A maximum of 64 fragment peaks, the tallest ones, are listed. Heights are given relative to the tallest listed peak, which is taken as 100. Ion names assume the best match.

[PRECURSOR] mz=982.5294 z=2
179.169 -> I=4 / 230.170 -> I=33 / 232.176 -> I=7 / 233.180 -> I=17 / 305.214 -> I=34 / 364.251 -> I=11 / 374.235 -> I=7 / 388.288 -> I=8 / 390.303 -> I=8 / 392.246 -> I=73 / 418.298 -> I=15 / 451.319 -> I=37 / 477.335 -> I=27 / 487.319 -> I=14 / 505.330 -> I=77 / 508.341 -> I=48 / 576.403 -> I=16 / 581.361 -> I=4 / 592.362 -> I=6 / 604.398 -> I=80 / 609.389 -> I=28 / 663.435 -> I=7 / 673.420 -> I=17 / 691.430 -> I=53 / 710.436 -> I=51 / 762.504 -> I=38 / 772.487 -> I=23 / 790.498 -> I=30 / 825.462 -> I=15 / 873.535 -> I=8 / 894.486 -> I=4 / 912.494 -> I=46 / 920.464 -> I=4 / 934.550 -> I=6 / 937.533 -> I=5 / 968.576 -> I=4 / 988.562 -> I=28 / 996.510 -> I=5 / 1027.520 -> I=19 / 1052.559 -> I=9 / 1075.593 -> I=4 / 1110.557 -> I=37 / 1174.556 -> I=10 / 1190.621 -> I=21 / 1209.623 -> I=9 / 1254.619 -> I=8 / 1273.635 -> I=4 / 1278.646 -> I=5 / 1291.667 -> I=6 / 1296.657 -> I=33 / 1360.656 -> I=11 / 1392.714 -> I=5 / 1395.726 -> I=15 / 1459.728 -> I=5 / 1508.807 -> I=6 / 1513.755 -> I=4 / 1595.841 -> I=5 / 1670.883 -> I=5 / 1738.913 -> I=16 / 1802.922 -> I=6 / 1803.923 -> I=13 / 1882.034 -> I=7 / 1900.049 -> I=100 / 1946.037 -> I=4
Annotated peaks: 451.319 [y1], 508.341 [y2], 609.389 [y3], 710.436 [y4], 825.462 [y5], 912.494 [y6], 1027.520 [y7], 1174.556 [y8], 1273.635 [y9], 1360.656 [y10], 1459.728 [y11], 392.246 [b1], 505.330 [b2], 604.398 [b3], 691.430 [b4], 790.498 [b5], 937.533 [b6], 1052.559 [b7], 1254.619 [b9], 592.362 [y3-NH3], 894.486 [y6-H2O], 1110.557 [y8-CH4SO], 1209.623 [y9-CH4SO], 1296.657 [y10-CH4SO], 1395.726 [y11-CH4SO], 1508.807 [y12-CH4SO], 487.319 [b2-H2O], 673.420 [b4-H2O], 772.487 [b5-H2O], 873.535 [b6-CH4SO], 988.562 [b7-CH4SO], 1075.593 [b8-CH4SO], 1190.621 [b9-CH4SO], 1291.667 [b10-CH4SO], 1392.714 [b11-CH4SO], 364.251 [a1], 477.335 [a2], 576.403 [a3], 663.435 [a4], 762.504 [a5], 305.214 [intact tag]
Match: (tmtpro)-SIVSVM(ox)DSDTTGK(tmtpro) (confident, 99%)
Molecular formula: C70[13C]14H144N16[15N]4O30S | Explained intensity: 77% | Cleavages seen: 12 of 12 | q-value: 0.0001 | Species: Mus musculus | Precursor neutral mass: 1963.044 Da | Order not fixed by the main ion series: none

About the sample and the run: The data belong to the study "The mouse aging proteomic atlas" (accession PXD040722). organism=Mus musculus. The sample: strain: C57BL/6J; genotype: wild type; mixed in run: ages 6, 15, 24 and 30 months. The peptides come from proteins digested with trypsin. Mass spectrometer: Orbitrap Fusion Lumos.